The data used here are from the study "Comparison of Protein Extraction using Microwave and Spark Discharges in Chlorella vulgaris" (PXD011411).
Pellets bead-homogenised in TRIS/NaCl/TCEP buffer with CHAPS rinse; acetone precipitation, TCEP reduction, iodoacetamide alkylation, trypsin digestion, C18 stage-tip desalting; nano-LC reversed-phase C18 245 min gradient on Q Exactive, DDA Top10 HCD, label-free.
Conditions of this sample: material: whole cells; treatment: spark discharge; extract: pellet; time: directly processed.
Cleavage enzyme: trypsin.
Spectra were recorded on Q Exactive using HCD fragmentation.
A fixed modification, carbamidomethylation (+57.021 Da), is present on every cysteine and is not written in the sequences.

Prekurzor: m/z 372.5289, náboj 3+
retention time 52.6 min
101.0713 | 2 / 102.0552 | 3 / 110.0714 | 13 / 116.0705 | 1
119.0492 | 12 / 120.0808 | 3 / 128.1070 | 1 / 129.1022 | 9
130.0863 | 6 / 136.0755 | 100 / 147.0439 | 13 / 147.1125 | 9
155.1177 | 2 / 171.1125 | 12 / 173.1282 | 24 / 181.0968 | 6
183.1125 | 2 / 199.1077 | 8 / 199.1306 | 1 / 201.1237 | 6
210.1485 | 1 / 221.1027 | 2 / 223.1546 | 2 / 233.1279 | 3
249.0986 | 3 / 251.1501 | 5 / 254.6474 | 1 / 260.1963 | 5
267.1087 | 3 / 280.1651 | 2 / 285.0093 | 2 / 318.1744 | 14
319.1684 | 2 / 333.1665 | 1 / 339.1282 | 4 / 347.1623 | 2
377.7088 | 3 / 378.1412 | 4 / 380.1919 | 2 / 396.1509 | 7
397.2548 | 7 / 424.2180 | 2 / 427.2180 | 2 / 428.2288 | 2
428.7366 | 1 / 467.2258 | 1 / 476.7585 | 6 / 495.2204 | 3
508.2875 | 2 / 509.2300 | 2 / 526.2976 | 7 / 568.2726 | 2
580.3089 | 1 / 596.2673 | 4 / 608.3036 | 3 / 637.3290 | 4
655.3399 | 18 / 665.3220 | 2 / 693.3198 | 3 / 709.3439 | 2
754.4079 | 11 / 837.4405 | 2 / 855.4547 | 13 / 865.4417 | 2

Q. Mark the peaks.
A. 102.0552 = E immonium; 110.0714 = H immonium; 129.1022 = y1-18; 130.0863 = y1-17; 136.0755 = Y immonium; 147.1125 = y1; 171.1125 = internal PT-28; 173.1282 = internal TV-28; 181.0968 = internal PT-18; 183.1125 = internal TV-18; 199.1077 = internal PT; 199.1306 = y3^2+; 201.1237 = internal TV; 223.1546 = internal HL-28; 233.1279 = a2; 249.0986 = internal EH-18; 251.1501 = internal HL; 254.6474 = y4-18^2+; 260.1963 = y2; 267.1087 = internal EH; 318.1744 = y8^3+; 319.1684 = y5-18^2+; 377.7088 = y6^2+; 378.1412 = internal EEH-18; 380.1919 = internal EHL; 396.1509 = internal EEH; 397.2548 = y3; 427.2180 = internal PTVE; 428.2288 = y7^2+; 476.7585 = y8^2+; 495.2204 = internal VEEH; 508.2875 = y4-18; 526.2976 = y4; 637.3290 = y5-18; 655.3399 = y5; 693.3198 = internal PTVEEH; 754.4079 = y6; 837.4405 = y7-18; 855.4547 = y7

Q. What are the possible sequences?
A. YPTVEEHLK - 99%